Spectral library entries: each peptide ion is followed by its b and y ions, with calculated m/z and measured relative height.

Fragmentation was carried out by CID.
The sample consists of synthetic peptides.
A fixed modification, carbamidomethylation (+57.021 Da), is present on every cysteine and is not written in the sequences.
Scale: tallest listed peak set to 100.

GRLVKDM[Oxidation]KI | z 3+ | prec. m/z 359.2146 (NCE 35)
472.771 / 100.0 [b_8^2]
335.206 / 82.1 [b_6^2]
426.282 / 46.4 [b_4]
407.232 / 35.7 [y_3]
522.259 / 17.9 [y_4]
132.102 / 10.7 [y_1]
327.214 / 10.7 [b_3]
408.723 / 10.7 [b_7^2]
431.757 / 10.7 [y_7^2]
554.377 / 10.7 [b_5]
669.404 / 10.7 [b_6]
214.130 / 3.6 [b_2]
261.633 / 3.6 [y_4^2]

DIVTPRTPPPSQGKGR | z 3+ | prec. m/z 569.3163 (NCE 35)
739.415 / 100.0 [y_14^2]
639.357 / 43.0 [y_12^2]
689.881 / 38.0 [y_13^2]
229.118 / 11.0 [b_2]
729.400 / 10.0 [y_7]
462.257 / 8.0 [y_9^2]
328.187 / 5.0 [b_3]
429.234 / 5.0 [b_4]
783.436 / 5.0 [b_7]
417.257 / 4.0 [y_4]
489.274 / 3.0 [b_9^2]
632.347 / 3.0 [y_6]
826.453 / 3.0 [y_8]
545.315 / 2.0 [y_5]
413.730 / 1.0 [y_8^2]
440.748 / 1.0 [b_8^2]

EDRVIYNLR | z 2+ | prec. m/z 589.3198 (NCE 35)
467.285 / 100.0 [y_7^2]
524.799 / 85.4 [y_8^2]
777.462 / 17.1 [y_6]
565.309 / 13.4 [y_4]
678.393 / 13.4 [y_5]
1003.521 / 7.3 [b_8]
890.437 / 6.1 [b_7]
401.178 / 4.9 [b_3]
402.246 / 4.9 [y_3]
613.330 / 3.7 [b_5]
776.394 / 3.7 [b_6]
175.119 / 2.4 [y_1]
288.203 / 2.4 [y_2]
500.246 / 1.2 [b_4]

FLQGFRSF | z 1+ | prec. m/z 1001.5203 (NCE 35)
854.452 / 100.0 [y_7]
749.409 / 48.0 [b_6]
836.441 / 21.0 [b_7]
613.309 / 6.0 [y_5]
741.368 / 6.0 [y_6]
389.218 / 3.0 [b_3]
593.308 / 3.0 [b_5]
409.219 / 2.0 [y_3]
446.240 / 2.0 [b_4]
556.288 / 2.0 [y_4]

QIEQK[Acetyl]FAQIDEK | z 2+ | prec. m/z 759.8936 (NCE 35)
703.362 / 100.0 [y_6]
850.430 / 89.0 [y_7]
391.182 / 62.0 [y_3]
632.325 / 60.0 [y_5]
504.266 / 54.0 [y_4]
1277.637 / 40.0 [y_10]
574.801 / 31.0 [y_9^2]
1020.536 / 31.0 [y_8]
276.155 / 22.0 [y_2]
1128.605 / 20.0 [b_9]
695.864 / 18.0 [y_11^2]
1148.595 / 18.0 [y_9]
639.322 / 17.0 [y_10^2]
887.462 / 17.0 [b_7]
1015.521 / 17.0 [b_8]
669.357 / 15.0 [b_5]
816.425 / 15.0 [b_6]
499.251 / 14.0 [b_4]
1243.632 / 13.0 [b_10]
371.193 / 10.0 [b_3]
1372.674 / 7.0 [b_11]
686.841 / 6.0 [b_11^2]
242.150 / 4.0 [b_2]
444.235 / 3.0 [b_7^2]
510.772 / 3.0 [y_8^2]
622.320 / 3.0 [b_10^2]
1390.721 / 2.0 [y_11]
564.806 / 1.0 [b_9^2]

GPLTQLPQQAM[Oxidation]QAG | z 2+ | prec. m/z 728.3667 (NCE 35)
846.377 / 100.0 [y_8]
610.356 / 72.0 [b_6]
959.461 / 21.0 [y_9]
497.272 / 10.0 [b_5]
963.526 / 10.0 [b_9]
1034.563 / 10.0 [b_10]
835.467 / 9.0 [b_8]
621.266 / 8.0 [y_6]
1181.598 / 8.0 [b_11]
422.170 / 7.0 [y_4]
1087.520 / 6.0 [y_10]
1188.568 / 6.0 [y_11]
493.208 / 5.0 [y_5]
369.213 / 4.0 [b_4]
268.166 / 2.0 [b_3]
275.135 / 2.0 [y_3]
707.409 / 2.0 [b_7]
749.325 / 2.0 [y_7]